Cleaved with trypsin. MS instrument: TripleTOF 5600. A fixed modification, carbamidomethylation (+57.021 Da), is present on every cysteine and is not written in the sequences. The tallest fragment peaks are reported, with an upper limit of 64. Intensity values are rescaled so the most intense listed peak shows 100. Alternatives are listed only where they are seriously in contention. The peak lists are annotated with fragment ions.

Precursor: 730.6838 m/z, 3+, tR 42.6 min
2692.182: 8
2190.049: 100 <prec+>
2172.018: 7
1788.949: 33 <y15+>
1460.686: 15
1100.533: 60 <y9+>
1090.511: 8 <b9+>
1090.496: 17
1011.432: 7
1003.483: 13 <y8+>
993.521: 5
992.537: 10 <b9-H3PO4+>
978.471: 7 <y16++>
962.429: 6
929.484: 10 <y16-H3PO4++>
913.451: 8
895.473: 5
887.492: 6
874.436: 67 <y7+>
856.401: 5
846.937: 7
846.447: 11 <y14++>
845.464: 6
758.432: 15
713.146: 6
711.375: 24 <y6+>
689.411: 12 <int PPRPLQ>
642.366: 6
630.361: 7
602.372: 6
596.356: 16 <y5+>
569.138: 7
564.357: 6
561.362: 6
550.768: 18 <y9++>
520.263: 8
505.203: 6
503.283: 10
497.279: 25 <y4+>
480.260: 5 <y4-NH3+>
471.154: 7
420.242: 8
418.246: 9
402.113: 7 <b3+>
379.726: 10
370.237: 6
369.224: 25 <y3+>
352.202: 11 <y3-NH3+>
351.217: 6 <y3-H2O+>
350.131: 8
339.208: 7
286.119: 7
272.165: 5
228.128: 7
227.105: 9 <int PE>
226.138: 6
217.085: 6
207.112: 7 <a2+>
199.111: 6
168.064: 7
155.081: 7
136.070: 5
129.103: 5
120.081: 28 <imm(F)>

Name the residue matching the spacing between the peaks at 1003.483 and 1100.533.
A difference of 97.050 is observed; it matches proline (P), residue mass 97.053.

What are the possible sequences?
1) FSS[+79.9663]PPRPLQPEYDVQPPR (98%)